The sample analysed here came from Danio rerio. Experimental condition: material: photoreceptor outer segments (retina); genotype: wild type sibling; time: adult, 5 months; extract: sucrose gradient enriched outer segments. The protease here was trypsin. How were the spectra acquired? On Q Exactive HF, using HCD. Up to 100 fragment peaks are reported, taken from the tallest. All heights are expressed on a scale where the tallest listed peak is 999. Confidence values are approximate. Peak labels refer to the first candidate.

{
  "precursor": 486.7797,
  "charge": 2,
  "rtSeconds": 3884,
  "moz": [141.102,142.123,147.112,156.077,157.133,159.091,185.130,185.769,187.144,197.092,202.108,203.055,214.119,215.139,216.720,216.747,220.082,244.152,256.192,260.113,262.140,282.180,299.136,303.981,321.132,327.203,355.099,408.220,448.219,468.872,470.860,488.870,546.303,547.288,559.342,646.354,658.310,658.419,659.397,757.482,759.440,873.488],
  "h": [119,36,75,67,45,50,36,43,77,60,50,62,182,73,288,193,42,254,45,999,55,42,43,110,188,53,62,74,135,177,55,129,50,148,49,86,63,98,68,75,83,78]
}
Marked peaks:
147.112 y1
159.091 Imm-W
197.092 b2-NH3
214.119 b2
262.140 y2
327.203 b3
448.219 y3
547.288 y4
646.354 y5
759.440 y6
873.488 y7
Proposed peptide: VNIVVWDK [almost certain]
Mods: none
Calculated monoisotopic mass: 971.5440 Da
Precursor error: +0.9 ppm
Explained intensity: 21%
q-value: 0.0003
Source protein: Renalase (rnls, Q6DHI7)
Location: 28-35
Protein's organism: Danio rerio
Residues whose order the peaks leave open: none